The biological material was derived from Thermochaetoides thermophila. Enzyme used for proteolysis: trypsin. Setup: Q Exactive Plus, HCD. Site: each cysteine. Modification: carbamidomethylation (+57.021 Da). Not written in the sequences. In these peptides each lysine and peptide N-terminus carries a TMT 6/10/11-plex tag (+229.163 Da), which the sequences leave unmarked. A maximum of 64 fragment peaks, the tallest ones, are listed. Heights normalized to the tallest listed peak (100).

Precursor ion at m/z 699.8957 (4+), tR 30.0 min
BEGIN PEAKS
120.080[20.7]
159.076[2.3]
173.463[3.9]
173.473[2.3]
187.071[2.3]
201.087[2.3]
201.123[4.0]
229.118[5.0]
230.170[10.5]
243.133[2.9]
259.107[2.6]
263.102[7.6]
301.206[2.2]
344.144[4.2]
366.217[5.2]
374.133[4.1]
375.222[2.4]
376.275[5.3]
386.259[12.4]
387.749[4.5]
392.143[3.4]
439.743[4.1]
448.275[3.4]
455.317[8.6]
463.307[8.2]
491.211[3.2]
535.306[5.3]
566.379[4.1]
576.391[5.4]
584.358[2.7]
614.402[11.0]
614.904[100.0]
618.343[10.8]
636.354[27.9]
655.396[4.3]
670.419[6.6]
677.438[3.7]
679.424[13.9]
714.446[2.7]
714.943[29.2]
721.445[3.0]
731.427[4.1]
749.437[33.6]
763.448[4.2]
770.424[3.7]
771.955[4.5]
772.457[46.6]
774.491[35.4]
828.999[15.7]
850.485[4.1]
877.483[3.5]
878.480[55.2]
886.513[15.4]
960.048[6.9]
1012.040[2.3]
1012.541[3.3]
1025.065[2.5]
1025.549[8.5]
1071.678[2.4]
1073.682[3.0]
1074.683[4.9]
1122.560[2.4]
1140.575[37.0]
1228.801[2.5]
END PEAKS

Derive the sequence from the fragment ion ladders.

The neutral mass of the precursor (m/z 699.8957, 4+) is 2795.554 Da.

In the y series, reading runs from the C-terminus and begins at water plus a proton (19.018):
y1 376.275: +357.257 = K(+229.16)
y2 463.307: +87.032 = S
y3 576.391: +113.084 = L/I
y4 677.438: +101.047 = T
y5 774.491: +97.053 = P
y7 1228.801: +454.310 = tentatively K(+229.16) + P, order unknown
Gap from the last y ion to MH+: 1567.76 = a stretch that the mass alone does not identify

Starting from a proton (1.007), the b series reads from the N-terminus:
b1 301.206: +300.199 = A with the terminal +229.16
b2 448.275: +147.069 = F
b3 535.306: +87.031 = S
b4 636.354: +101.048 = T
b5 749.437: +113.083 = L/I
b6 878.480: +129.043 = E
b7 1025.549: +147.069 = F
b8 1140.575: +115.026 = D

From b 1140.575, y 1228.801 and the neutral mass: 428.19 = a stretch that the mass alone does not identify

Putting the steps together: AFSTLEFD[428.19 Da][454.310 Da]PTLSK. This is not a full sequence. Any L could be I.

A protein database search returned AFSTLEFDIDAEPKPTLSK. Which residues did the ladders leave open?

428.19: IDAE, 428.191 by calculation
454.310: PK[TMT6plex], 454.311 by calculation
Peptide mass: 2795.557 Da (calculated).

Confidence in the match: high, 99%
Peak identities: 120.08 = imm. F; 159.08 = int(DA-28); 187.07 = int(DA); 201.09 = int(AE); 201.12 = int(LS); 229.12 = int(DI); 230.17 = tag ion; 243.13 = int(LE); 263.10 = int(FD); 301.21 = b1; 344.14 = int(DID); 374.13 = int(EFD-18); 376.28 = y1; 387.75 = y5(2+); 392.14 = int(EFD); 448.28 = b2; 455.32 = int(PK); 463.31 = y2; 491.21 = int(FDID); 535.31 = b3; 566.38 = y6(2+); 576.39 = y3; 584.36 = int(EPK); 614.90 = y7(2+); 618.34 = b4-18; 636.35 = b4; 655.40 = int(AEPK); 670.42 = y8-18(2+); 677.44 = y4; 679.42 = y8(2+); 714.94 = y9(2+); 721.45 = a5; 731.43 = b5-18; 749.44 = b5; 763.45 = y10-18(2+); 772.46 = y10(2+); 774.49 = y5; 829.00 = y11(2+); 850.49 = a6; 878.48 = b6; 886.51 = y12(2+); 960.05 = y13(2+); 1012.04 = b14(2+); 1012.54 = b14(2+) M+1; 1025.55 = b7; 1122.56 = b8-18; 1140.58 = b8; 1228.80 = y7